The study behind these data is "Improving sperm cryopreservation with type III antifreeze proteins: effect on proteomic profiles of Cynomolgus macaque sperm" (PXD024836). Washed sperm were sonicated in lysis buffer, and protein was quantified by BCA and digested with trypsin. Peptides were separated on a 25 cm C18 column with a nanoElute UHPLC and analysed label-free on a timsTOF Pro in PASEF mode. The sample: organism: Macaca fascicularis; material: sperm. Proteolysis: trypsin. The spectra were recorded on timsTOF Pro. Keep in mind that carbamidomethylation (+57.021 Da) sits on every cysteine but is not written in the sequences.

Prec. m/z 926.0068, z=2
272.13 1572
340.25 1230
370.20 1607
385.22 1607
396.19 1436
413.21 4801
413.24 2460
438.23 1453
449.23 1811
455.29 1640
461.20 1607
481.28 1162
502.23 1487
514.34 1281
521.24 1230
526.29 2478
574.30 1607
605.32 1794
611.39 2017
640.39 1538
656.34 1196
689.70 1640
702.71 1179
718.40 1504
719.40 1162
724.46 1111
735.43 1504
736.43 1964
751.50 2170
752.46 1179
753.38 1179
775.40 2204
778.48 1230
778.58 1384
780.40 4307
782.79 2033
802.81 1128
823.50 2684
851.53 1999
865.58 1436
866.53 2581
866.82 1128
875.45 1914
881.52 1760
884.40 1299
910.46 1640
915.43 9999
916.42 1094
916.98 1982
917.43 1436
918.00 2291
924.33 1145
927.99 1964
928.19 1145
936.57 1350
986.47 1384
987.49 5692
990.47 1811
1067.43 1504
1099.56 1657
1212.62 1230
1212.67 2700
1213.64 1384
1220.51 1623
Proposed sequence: NANILILIAGCHSSIVR (0.90)
Modified residues: only the fixed ones
Precursor error: -11.1 ppm
Matched intensity: 25%
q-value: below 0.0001
Neutral mass: 1849.999 Da
Residues the ladder does not order: N1-I4, G10-R17
Assigned peaks:
272.13	a3
396.19	b4-NH3
413.21	b4
526.29	b5
735.43	b7-NH3
752.46	b7
915.43	y8
936.57	b9
986.47	y9
1099.56	y10
1212.67	y11